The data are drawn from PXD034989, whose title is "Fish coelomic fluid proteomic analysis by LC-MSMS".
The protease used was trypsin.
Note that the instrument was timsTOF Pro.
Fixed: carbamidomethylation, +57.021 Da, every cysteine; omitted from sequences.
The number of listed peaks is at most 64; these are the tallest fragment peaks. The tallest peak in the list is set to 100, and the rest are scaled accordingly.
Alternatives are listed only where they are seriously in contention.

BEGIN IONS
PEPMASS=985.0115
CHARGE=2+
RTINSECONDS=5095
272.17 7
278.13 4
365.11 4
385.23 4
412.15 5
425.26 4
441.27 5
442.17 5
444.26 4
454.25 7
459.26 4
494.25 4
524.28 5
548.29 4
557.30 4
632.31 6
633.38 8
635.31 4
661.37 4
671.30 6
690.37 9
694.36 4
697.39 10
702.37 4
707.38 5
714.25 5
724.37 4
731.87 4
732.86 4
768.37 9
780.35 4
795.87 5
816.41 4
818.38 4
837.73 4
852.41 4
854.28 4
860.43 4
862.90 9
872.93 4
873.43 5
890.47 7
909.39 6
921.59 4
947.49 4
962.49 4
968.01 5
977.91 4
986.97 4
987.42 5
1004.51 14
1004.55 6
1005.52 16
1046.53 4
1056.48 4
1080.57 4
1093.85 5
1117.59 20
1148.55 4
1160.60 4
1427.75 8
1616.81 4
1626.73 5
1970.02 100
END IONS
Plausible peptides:
1. IGAAASAFYINDAATLFPR 0.90
Mass error: -1.0 ppm | Explained intensity: 23% | Bonds covered: 6 of 18 | Measured neutral mass: 1968.008 Da
Matched peaks:
ion	m/z
y2	272.17
y5	633.38
y8	890.47
y9	1004.51
y10	1117.59
y12	1427.75
y8-NH3	873.43
y9-NH3^2	494.25
y11-NH3^2	632.31
b7-H2O	524.28
b10-H2O	947.49
y9 M+1	1005.52